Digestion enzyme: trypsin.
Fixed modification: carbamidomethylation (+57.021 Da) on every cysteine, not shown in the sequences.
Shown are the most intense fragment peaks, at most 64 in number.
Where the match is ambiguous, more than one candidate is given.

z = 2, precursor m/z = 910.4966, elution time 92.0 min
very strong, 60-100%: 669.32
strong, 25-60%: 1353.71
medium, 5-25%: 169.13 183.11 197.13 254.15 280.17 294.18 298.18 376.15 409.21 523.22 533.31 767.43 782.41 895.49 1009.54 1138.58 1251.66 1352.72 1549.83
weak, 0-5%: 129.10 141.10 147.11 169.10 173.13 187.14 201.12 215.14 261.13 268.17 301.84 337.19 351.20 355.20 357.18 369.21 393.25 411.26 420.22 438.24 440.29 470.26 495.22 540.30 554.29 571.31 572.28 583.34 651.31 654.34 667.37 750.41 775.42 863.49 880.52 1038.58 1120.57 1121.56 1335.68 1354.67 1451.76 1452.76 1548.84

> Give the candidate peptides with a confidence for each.
LSAPVTIENLLPYDFK, almost certain

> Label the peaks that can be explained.
129.10 [y1-H2O]; 141.10 [int AP-CO]; 147.11 [y1]; 169.10 [int AP]; 169.13 [int PV-CO]; 173.13 [a2]; 183.11 [b2-H2O]; 187.14 [int TI-CO]; 197.13 [int PV]; 201.12 [b2]; 215.14 [int TI]; 254.15 [b3-H2O]; 261.13 [int PY]; 268.17 [int APV]; 280.17 [int PVT-H2O]; 294.18 [y2]; 298.18 [int PVT]; 351.20 [b4-H2O]; 355.20 [int SAPV]; 357.18 [int IEN]; 369.21 [b4]; 376.15 [int PYD]; 409.21 [y3]; 411.26 [int PVTI]; 470.26 [int IENL]; 523.22 [int PYDF]; 540.30 [int PVTIE]; 651.31 [y5-H2O]; 669.32 [y5]; 782.41 [y6]; 895.49 [y7]; 1009.54 [y8]; 1038.58 [b10]; 1120.57 [y9-H2O]; 1121.56 [y9-NH3]; 1138.58 [y9]; 1251.66 [y10]; 1335.68 [y11-NH3]; 1352.72 [y11]; 1548.84 [y13]

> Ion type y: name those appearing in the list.
y1, y2, y3, y5, y6, y7, y8, y9, y10, y11 and y13.

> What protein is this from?
Vacuolar protein sorting-associated protein (SMACR_09548, A0A8S8ZY54), residues 2106 to 2121.